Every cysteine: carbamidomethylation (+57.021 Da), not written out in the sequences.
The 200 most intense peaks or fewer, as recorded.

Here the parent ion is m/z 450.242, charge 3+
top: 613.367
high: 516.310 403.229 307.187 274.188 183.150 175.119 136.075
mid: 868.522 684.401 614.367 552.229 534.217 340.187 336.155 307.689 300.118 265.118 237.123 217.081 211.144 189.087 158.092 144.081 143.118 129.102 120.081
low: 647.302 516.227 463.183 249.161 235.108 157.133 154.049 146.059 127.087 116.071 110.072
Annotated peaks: 175.119 y(1), 274.188 y(2), 403.229 y(3), 516.310 y(4), 613.367 y(5), 307.187 y(5)++, 684.401 y(6), 868.522 y(8), 217.081 b(2), 552.229 b(5), 158.092 y(1)-NH3, 300.118 b(3)-H2O, 463.183 b(4)-H2O, 534.217 b(5)-H2O, 647.302 b(6)-H2O, 189.087 a(2), 183.150 int. PI-CO, 211.144 int. PI, 235.108 int. YA, 237.123 int. TY-CO, 265.118 int. TY, 336.155 int. TYA, 340.187 int. PIE, 136.075 immonium Y, 307.689 y(5)++ 13C, 614.367 y(5) 13C
Call: SETYAIAPIEVR
Estimated confidence: 99%
Chemical formula: C60H97N15O20
Explained intensity: 89%
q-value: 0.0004

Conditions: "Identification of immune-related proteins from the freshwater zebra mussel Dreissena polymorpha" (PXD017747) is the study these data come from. Species of origin: Dreissena polymorpha. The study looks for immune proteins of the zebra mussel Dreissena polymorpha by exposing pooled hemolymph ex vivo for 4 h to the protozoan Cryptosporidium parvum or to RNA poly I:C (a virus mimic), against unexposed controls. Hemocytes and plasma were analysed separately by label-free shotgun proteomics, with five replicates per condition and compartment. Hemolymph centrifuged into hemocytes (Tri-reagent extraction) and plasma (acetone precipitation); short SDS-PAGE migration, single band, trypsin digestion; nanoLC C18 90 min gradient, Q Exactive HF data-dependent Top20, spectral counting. The digest was prepared with trypsin. The instrument was Q Exactive HF.